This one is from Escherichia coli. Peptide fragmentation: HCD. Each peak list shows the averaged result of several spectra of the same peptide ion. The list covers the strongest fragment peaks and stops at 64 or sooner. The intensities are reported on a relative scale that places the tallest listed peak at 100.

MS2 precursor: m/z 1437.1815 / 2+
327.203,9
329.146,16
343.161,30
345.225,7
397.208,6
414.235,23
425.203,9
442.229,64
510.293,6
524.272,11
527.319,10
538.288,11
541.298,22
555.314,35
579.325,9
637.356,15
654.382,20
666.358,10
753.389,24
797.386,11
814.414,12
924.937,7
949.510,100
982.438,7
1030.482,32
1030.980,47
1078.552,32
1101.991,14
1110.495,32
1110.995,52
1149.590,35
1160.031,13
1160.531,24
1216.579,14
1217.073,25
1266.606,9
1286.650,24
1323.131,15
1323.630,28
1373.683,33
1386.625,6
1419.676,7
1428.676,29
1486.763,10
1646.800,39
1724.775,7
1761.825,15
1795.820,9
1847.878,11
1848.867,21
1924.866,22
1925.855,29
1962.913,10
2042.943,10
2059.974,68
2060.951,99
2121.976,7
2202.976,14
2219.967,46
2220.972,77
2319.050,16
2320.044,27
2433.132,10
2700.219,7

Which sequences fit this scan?
  IDNVLVC(cam)PNSN(deam)C(cam)ISHAEPVSSSFAVR [98%]

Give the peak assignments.
internal NVL	327.203
internal DNV	329.146
b3	343.161
y3	345.225
internal AEPV	397.208
a4	414.235
b4-NH3	425.203
b4	442.229
a5	527.319
b5-NH3	538.288
b5	555.314
y5	579.325
b6-NH3	637.356
b6	654.382
y6	666.358
y7	753.389
b7-NH3	797.386
b7	814.414
y17++	924.937
y9	949.510
y19++	1030.482
y19++ isotope	1030.980
y10	1078.552
y20-NH3++	1101.991
y20++	1110.495
y20++ isotope	1110.995
y11	1149.590
y21++	1160.031
y21++ isotope	1160.531
y22++	1216.579
y22++ isotope	1217.073
y12	1286.650
y24++	1323.131
y24++ isotope	1323.630
y13	1373.683
p-NH3++	1428.676
y14	1486.763
y15	1646.800
b15	1724.775
y16	1761.825
b16	1795.820
y17	1848.867
b17	1924.866
b17 isotope	1925.855
y18	1962.913
y19-NH3	2042.943
y20-NH3	2202.976
y20	2219.967
y20 isotope	2220.972
y21	2319.050
y21 isotope	2320.044

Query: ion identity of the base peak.
Assignment for m/z 949.510: y9, i.e. the last 9 residues (PVSSSFAVR), charge 1+.